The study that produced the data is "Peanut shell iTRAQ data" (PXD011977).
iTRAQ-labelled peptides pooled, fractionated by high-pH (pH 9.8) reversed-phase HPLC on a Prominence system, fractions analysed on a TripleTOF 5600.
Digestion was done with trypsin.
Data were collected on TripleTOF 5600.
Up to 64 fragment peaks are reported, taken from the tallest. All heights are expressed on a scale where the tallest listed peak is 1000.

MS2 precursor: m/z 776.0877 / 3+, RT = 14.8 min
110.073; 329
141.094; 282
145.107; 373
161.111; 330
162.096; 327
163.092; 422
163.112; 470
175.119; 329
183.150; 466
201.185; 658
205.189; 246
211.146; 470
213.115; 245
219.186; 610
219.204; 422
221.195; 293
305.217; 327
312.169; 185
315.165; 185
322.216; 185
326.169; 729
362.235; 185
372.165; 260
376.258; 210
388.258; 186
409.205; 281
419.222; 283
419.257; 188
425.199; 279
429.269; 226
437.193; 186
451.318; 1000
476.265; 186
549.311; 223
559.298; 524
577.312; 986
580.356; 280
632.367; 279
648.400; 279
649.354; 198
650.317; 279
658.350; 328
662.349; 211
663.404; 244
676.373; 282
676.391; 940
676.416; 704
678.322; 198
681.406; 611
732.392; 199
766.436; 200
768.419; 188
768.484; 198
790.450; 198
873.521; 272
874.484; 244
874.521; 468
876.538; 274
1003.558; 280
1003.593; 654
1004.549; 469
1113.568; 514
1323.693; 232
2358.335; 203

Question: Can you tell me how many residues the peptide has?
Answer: Its length is 16 residues.

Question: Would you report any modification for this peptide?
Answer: Modified: yes (an iTRAQ 8-plex tag on the N-terminus and an iTRAQ 8-plex tag on K16).

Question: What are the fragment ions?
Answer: 451.32 (y1) | 580.36 (y2) | 681.41 (y3) | 1113.57 (y7) | 1323.69 (y9) | 662.35 (y9^2) | 362.24 (b1) | 676.39 (b4) | 874.52 (b6) | 1003.56 (b7) | 663.40 (y3-H2O) | 648.40 (a4) | 315.17 (NTV internal) | 326.17 (VEP internal)

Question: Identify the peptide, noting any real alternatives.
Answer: (itraq8)-GNTVVVEPIDTESTEK(itraq8)
How sure: 0.99
Alternatives: -

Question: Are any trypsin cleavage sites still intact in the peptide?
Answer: Missed cleavages: none.

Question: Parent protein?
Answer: SAP domain-containing protein (Ahy_A10g050154, A0A445B8P8), residues 118 to 133; it is shared, with other genes numbering 1.

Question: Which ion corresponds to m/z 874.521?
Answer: The m/z 874.521 peak is b6, meaning the first 6 residues (GNTVVV), charge 1+.

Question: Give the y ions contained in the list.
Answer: y1, y2, y3, y7 and y9.